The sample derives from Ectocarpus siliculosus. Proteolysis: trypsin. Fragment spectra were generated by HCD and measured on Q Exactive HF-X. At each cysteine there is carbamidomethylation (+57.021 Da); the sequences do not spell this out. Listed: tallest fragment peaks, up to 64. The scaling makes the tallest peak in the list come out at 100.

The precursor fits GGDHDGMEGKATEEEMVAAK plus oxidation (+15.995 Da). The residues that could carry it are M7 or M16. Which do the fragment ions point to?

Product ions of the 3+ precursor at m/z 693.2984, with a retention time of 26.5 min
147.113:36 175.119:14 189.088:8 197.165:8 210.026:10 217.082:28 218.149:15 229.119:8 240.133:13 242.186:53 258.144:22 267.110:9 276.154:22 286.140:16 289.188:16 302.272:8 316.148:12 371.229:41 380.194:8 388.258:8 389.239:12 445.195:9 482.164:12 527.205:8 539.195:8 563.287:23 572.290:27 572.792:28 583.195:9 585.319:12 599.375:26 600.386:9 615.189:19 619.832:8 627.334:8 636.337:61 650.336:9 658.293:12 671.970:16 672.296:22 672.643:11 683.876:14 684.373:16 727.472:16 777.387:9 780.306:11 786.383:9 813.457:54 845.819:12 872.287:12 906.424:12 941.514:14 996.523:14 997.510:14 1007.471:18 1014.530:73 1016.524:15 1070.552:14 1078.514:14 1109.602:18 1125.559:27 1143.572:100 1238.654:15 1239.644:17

Agreement with y8 at 906.424, y9 at 1007.471 and y10 at 1078.514 is found for M7 but not for M16. So it is M7: GGDHDGM(ox)EGKATEEEMVAAK.

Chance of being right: 0.99
Peak annotations: [(147.113, "y1"), (218.149, "y2"), (289.188, "y3"), (388.258, "y4"), (777.387, "y7"), (906.424, "y8"), (1007.471, "y9"), (1078.514, "y10"), (482.164, "b5"), (539.195, "b6"), (872.287, "b9"), (780.306, "b15^2+"), (845.819, "b16^2+"), (371.229, "y4-NH3"), (380.194, "y7-H2O^2+"), (445.195, "y8-NH3^2+"), (527.205, "b11-H2O^2+"), (671.970, "p-CH4SO^3+")]